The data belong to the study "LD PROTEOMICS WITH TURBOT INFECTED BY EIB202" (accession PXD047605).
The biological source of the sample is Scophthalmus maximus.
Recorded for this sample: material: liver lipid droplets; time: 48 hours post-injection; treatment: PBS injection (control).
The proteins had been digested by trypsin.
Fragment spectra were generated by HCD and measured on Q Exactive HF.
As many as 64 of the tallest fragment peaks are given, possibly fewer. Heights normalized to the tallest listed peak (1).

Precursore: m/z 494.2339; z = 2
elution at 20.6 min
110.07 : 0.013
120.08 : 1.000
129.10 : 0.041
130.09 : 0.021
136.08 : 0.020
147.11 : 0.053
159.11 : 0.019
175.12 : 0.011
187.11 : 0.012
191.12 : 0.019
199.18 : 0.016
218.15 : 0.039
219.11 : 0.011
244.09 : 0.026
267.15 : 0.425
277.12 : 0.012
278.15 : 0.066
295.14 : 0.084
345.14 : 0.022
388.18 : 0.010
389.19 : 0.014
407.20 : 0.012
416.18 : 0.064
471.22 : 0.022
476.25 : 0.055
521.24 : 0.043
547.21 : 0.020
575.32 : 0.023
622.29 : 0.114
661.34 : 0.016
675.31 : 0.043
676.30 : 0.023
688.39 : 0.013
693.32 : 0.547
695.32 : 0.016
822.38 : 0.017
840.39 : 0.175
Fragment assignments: {"y_1 +K": 147.11, "y_2 +M": 278.15, "y_3 +E": 407.20, "y_4 +N": 521.24, "y_5 +T": 622.29, "y_6 +A": 693.32, "y_7 +F": 840.39, "b_2 +FF": 295.14, "y_1-H2O": 129.10, "y_1-NH3": 130.09, "y_3-H2O": 389.19, "y_6-H2O": 675.31, "y_6-NH3": 676.30, "y_7-H2O": 822.38, "a_2": 267.15, "internal FA-CO": 191.12, "internal FA": 219.11, "internal NE": 244.09, "internal TNE": 345.14, "internal ATNE": 416.18, "imm. F": 120.08}
Likeliest peptide: FFATNEMK
ID confidence: 99%
Modifications: none | Formula: C45H66N10O13S | Theoretical neutral mass: 986.4532 Da | Mass error: +0.1 ppm | Matched intensity: 90% | Backbone bonds with an ion: 7 of 7 | Measured neutral mass: 986.453 Da | Order not fixed by the main ion series: none